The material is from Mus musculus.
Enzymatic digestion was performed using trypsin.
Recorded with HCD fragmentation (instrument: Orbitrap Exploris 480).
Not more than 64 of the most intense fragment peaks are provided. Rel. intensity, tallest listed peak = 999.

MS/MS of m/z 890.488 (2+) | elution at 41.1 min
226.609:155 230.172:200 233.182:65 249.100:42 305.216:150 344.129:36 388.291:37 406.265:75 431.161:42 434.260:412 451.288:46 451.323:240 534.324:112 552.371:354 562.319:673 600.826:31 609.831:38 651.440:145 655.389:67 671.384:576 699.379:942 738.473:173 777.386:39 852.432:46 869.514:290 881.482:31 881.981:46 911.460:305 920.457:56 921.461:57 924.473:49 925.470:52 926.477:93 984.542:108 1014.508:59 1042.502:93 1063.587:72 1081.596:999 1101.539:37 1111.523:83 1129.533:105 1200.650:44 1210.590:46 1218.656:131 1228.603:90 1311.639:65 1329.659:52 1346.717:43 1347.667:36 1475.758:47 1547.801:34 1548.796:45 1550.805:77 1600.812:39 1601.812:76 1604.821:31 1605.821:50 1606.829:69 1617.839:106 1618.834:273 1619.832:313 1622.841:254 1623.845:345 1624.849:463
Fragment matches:
ion	m/z
whole tag	305.216
int. PDM	344.129
a1	406.265
int. PDMS	431.161
b1	434.260
y1	451.323
a2	534.324
y2	552.371
b2	562.319
y8-H2O++	600.826
y8++	609.831
y3	651.440
a3	671.384
b3	699.379
y4	738.473
y5	869.514
precursor-H2O++	881.482
precursor-NH3++	881.981
b5	911.460
y6	984.542
a6	1014.508
b6	1042.502
y7-H2O	1063.587
y7	1081.596
a7	1101.539
b7-H2O	1111.523
b7	1129.533
y8-H2O	1200.650
b8-H2O	1210.590
y8	1218.656
b8	1228.603
b9-H2O	1311.639
b9	1329.659
y9	1346.717
Proposed sequence: (tmtpro)-EQHPDMSVTK(tmtpro)
Probability correct: 0.99
Next best: nothing close
Chemical formula: C64[13C]14H128N16[15N]4O24S; Theoretical neutral mass: 1778.9482 Da; Cleavages seen: 9 of 9; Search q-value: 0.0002; Order not shown by the fragments: none